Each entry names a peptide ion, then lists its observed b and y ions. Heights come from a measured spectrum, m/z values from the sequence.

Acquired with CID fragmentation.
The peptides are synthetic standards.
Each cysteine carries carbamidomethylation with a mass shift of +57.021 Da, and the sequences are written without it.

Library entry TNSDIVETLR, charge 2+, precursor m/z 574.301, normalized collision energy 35
#1 175.119; I=19.2 <y1>
#2 216.098; I=23.5 <b2>
#3 288.203; I=6.5 <y2>
#4 303.130; I=9.8 <b3>
#5 309.184; I=0.6 <y5^2>
#6 365.727; I=2.3 <y6^2>
#7 389.251; I=22.7 <y3>
#8 418.157; I=16.5 <b4>
#9 423.240; I=2.5 <y7^2>
#10 518.293; I=61.6 <y4>
#11 523.777; I=7.4 <y9^2>
#12 531.241; I=44.9 <b5>
#13 617.362; I=100.0 <y5>
#14 630.309; I=13.9 <b6>
#15 730.446; I=25.9 <y6>
#16 759.352; I=4.1 <b7>
#17 845.473; I=21.9 <y7>
#18 860.400; I=1.7 <b8>
#19 932.505; I=63.7 <y8>
#20 973.484; I=6.2 <b9>
#21 1046.548; I=0.8 <y9>

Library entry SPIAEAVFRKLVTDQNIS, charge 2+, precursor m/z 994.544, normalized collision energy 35
#1 298.176; I=2.5 <b3>
#2 333.177; I=0.3 <y3>
#3 369.213; I=3.2 <b4>
#4 461.235; I=8.5 <y4>
#5 486.269; I=0.9 <b9^2>
#6 498.256; I=8.2 <b5>
#7 509.282; I=2.7 <y9^2>
#8 550.317; I=2.7 <b10^2>
#9 569.293; I=11.2 <b6>
#10 576.262; I=6.4 <y5>
#11 587.333; I=1.8 <y10^2>
#12 656.393; I=3.4 <b12^2>
#13 668.361; I=16.7 <b7>
#14 677.310; I=9.6 <y6>
#15 710.401; I=3.8 <y12^2>
#16 745.920; I=3.9 <y13^2>
#17 764.430; I=32.6 <b14^2>
#18 776.378; I=17.9 <y7>
#19 810.441; I=8.4 <y14^2>
#20 815.430; I=8.5 <b8>
#21 828.459; I=19.3 <b15^2>
#22 845.960; I=8.9 <y15^2>
#23 885.481; I=50.1 <b16^2>
#24 889.463; I=28.6 <y8>
#25 902.502; I=10.4 <y16^2>
#26 942.023; I=100.0 <b17^2>
#27 951.028; I=4.0 <y17^2>
#28 971.531; I=25.0 <b9>
#29 1017.557; I=7.6 <y9>
#30 1099.626; I=27.4 <b10>
#31 1173.659; I=15.7 <y10>
#32 1212.710; I=49.3 <b11>
#33 1311.778; I=75.9 <b12>
#34 1320.727; I=14.8 <y11>
#35 1412.826; I=12.6 <b13>
#36 1419.795; I=5.3 <y12>
#37 1490.833; I=7.2 <y13>
#38 1527.853; I=48.2 <b14>
#39 1619.875; I=1.7 <y14>
#40 1655.911; I=1.5 <b15>
#41 1690.912; I=3.5 <y15>

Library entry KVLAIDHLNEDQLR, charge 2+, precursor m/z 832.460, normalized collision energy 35
#1 288.203; I=1.2 <y2>
#2 341.255; I=3.0 <b3>
#3 389.235; I=0.1 <b7^2>
#4 412.292; I=6.4 <b4>
#5 416.262; I=26.8 <y3>
#6 444.233; I=0.1 <y7^2>
#7 502.798; I=0.2 <b9^2>
#8 512.762; I=4.0 <y8^2>
#9 525.376; I=12.6 <b5>
#10 531.289; I=12.8 <y4>
#11 567.319; I=0.4 <b10^2>
#12 570.276; I=3.3 <y9^2>
#13 624.833; I=0.6 <b11^2>
#14 626.818; I=4.1 <y10^2>
#15 640.403; I=35.8 <b6>
#16 660.331; I=7.8 <y5>
#17 662.336; I=11.4 <y11^2>
#18 718.878; I=61.3 <y12^2>
#19 745.404; I=2.1 <b13^2>
#20 768.412; I=36.1 <y13^2>
#21 774.374; I=35.4 <y6>
#22 777.462; I=12.4 <b7>
#23 887.458; I=27.2 <y7>
#24 890.546; I=16.0 <b8>
#25 1004.589; I=4.1 <b9>
#26 1024.517; I=100.0 <y8>
#27 1133.631; I=9.2 <b10>
#28 1139.544; I=69.7 <y9>
#29 1248.658; I=30.1 <b11>
#30 1252.628; I=27.9 <y10>
#31 1323.665; I=18.2 <y11>
#32 1376.717; I=2.4 <b12>
#33 1436.749; I=6.1 <y12>
#34 1489.801; I=6.9 <b13>
#35 1535.818; I=1.1 <y13>

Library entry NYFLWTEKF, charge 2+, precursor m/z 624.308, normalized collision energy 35
#1 262.639; I=0.1 <y4^2>
#2 278.114; I=31.8 <b2>
#3 294.181; I=10.0 <y2>
#4 423.224; I=7.7 <y3>
#5 425.182; I=47.3 <b3>
#6 485.755; I=1.4 <y7^2>
#7 524.271; I=31.4 <y4>
#8 538.266; I=27.7 <b4>
#9 541.769; I=17.6 <b8^2>
#10 567.287; I=9.2 <y8^2>
#11 710.351; I=41.0 <y5>
#12 724.345; I=41.0 <b5>
#13 823.435; I=40.6 <y6>
#14 825.393; I=8.9 <b6>
#15 954.436; I=26.1 <b7>
#16 970.503; I=100.0 <y7>
#17 1082.531; I=31.4 <b8>
#18 1133.567; I=0.7 <y8>

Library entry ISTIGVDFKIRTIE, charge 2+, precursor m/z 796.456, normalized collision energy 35
#1 261.145; I=1.2 <y2>
#2 302.171; I=3.5 <b3>
#3 362.192; I=1.0 <y3>
#4 415.255; I=3.2 <b4>
#5 453.774; I=6.8 <y7^2>
#6 472.277; I=3.2 <b5>
#7 481.271; I=0.9 <b9^2>
#8 511.287; I=3.0 <y8^2>
#9 518.293; I=44.3 <y4>
#10 560.822; I=5.3 <y9^2>
#11 571.345; I=5.3 <b6>
#12 589.332; I=28.2 <y10^2>
#13 615.864; I=23.1 <b11^2>
#14 631.377; I=44.2 <y5>
#15 645.874; I=24.2 <y11^2>
#16 666.388; I=21.6 <b12^2>
#17 686.372; I=15.1 <b7>
#18 696.398; I=55.3 <y12^2>
#19 722.930; I=87.5 <b13^2>
#20 739.914; I=44.6 <y13^2>
#21 759.472; I=45.4 <y6>
#22 833.440; I=4.1 <b8>
#23 906.541; I=87.5 <y7>
#24 961.535; I=9.4 <b9>
#25 1021.568; I=90.1 <y8>
#26 1074.619; I=23.7 <b10>
#27 1120.636; I=28.1 <y9>
#28 1177.658; I=100.0 <y10>
#29 1230.720; I=6.6 <b11>
#30 1290.742; I=11.3 <y11>
#31 1331.768; I=3.0 <b12>
#32 1391.789; I=5.9 <y12>
#33 1444.852; I=0.7 <b13>
#34 1478.821; I=1.5 <y13>

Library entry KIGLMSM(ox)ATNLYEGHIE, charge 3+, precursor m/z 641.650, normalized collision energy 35
#1 228.116; I=2.8 <y4^2>
#2 242.186; I=10.7 <b2>
#3 261.145; I=5.7 <y2>
#4 272.170; I=0.6 <b5^2>
#5 299.208; I=2.4 <b3>
#6 374.169; I=11.0 <y6^2>
#7 389.204; I=9.3 <b7^2>
#8 398.203; I=3.4 <y3>
#9 412.292; I=11.9 <b4>
#10 424.722; I=4.2 <b8^2>
#11 430.711; I=6.0 <y7^2>
#12 455.225; I=23.9 <y4>
#13 475.246; I=11.9 <b9^2>
#14 487.733; I=4.7 <y8^2>
#15 532.267; I=15.8 <b10^2>
#16 538.256; I=9.1 <y9^2>
#17 543.332; I=11.9 <b5>
#18 573.775; I=4.7 <y10^2>
#19 584.267; I=53.7 <y5>
#20 588.809; I=46.4 <b11^2>
#21 630.364; I=44.4 <b6>
#22 647.293; I=3.0 <y11^2>
#23 670.341; I=12.0 <b12^2>
#24 690.809; I=4.5 <y12^2>
#25 734.862; I=9.5 <b13^2>
#26 747.331; I=100.0 <y6>
#27 756.329; I=6.8 <y13^2>
#28 763.373; I=5.6 <b14^2>
#29 831.903; I=15.0 <b15^2>
#30 841.382; I=9.7 <y15^2>
#31 848.437; I=28.2 <b8>
#32 860.415; I=19.2 <y7>
#33 888.445; I=56.1 <b16^2>
#34 897.924; I=18.3 <y16^2>
#35 949.485; I=6.1 <b9>
#36 974.458; I=15.7 <y8>
#37 1063.527; I=5.8 <b10>
#38 1075.505; I=2.0 <y9>
#39 1146.543; I=1.1 <y10>
#40 1176.612; I=2.7 <b11>
#41 1293.578; I=0.1 <y11>
#42 1339.675; I=0.1 <b12>
#43 1525.739; I=0.1 <b14>